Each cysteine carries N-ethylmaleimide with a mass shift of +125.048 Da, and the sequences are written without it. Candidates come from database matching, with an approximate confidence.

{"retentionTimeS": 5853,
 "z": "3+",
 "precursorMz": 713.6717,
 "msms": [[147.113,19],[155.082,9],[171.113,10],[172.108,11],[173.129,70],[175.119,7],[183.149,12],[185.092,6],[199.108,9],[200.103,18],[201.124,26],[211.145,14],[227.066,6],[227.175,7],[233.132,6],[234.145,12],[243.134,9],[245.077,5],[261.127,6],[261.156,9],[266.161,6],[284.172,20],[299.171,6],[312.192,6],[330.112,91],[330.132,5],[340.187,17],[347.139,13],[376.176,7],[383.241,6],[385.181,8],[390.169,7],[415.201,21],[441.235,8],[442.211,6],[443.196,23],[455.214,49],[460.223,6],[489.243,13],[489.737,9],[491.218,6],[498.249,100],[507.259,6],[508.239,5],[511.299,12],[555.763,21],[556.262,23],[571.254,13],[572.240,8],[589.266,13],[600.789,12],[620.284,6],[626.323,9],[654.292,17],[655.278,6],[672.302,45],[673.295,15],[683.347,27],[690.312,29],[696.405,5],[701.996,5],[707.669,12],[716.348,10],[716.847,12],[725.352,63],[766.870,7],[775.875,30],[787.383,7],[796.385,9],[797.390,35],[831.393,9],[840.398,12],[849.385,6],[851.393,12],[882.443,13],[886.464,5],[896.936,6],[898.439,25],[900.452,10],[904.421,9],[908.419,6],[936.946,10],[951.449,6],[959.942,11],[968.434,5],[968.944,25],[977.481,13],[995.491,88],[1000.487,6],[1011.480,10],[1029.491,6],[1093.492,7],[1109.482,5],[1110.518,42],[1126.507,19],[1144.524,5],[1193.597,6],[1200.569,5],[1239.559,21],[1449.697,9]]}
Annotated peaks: y1 +K (147.113), y2 +H (284.172), y3 +V (383.241), y4 +Q (511.299), y5 +D (626.323), y6 +G (683.347), y7 +N (797.390), y8 +T (898.439), y9 +P (995.491), y9(2+) (498.249), y10 +D (1110.518), y10(2+) (555.763), y11 +E (1239.559), y11(2+) (620.284), y13 +PL (1449.697), y13(2+) (725.352), y14(2+) +T (775.875), y15(2+) +E (840.398), y16(2+) +I (896.936), b2 +QA (200.103), b3 +M[+15.9949] (347.139), b4 +I (460.223), b5 +E (589.266), b6 +T (690.312), b8 +PL (900.452), b9 +E (1029.491), b10 +D (1144.524), y2-H2O (266.161), y9-H2O (977.481), y9-H2O(2+) (489.243), y9-NH3(2+) (489.737), y10-NH3 (1093.492), y13-H2O(2+) (716.348), y14-H2O(2+) (766.870), y15-H2O(2+) (831.393), b3-NH3 (330.112), b4-H2O (442.211), b4-NH3 (443.196), b5-H2O (571.254), b5-NH3 (572.240), b6-H2O (672.302), b8-H2O (882.443), b9-H2O (1011.480), b10-H2O (1126.507), a2 (172.108), precursor-H2O(3+) (707.669), int(TP-CO) (171.113), int(PL-CO) (183.149), int(TP) (199.108), int(PL) (211.145), int(ED-H2O) (227.066), int(M[+15.9949]I-CO) (233.132), int(IE) (243.134), int(ED) (245.077), int(M[+15.9949]I) (261.127), int(TPL) (312.192), int(PLE) (340.187), int(M[+15.9949]IE) (390.169), int(IETP) (441.235), int(PLED) (455.214), int(M[+15.9949]IET) (491.218), y10(2+) 13C (556.262), y13-H2O(2+) 13C (716.847)
Candidate: QAM[+15.9949]IETPLEDPTNGDQVHK [almost certain, 99%]
Elemental formula: C89H143N25O34S
Error: -0.8 ppm
Matched intensity: 75%
Bonds covered: 16 of 18
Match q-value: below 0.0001
From protein: V-type proton ATPase subunit a (Vha100-1, Q9XZ10)
Position in protein: 224-242
Measured neutral mass: 2137.993 Da

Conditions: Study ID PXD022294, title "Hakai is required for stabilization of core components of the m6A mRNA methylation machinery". Source species: Drosophila melanogaster. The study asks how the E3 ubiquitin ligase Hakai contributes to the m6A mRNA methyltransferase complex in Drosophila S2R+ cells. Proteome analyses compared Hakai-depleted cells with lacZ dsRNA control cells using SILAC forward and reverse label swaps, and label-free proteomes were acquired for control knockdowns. Recorded for this sample: strain: S2R+; material: cells; genotype: control knockdown (lacZ dsRNA). enzyme=trypsin. Spectra from Q Exactive Plus, fragmentation method HCD.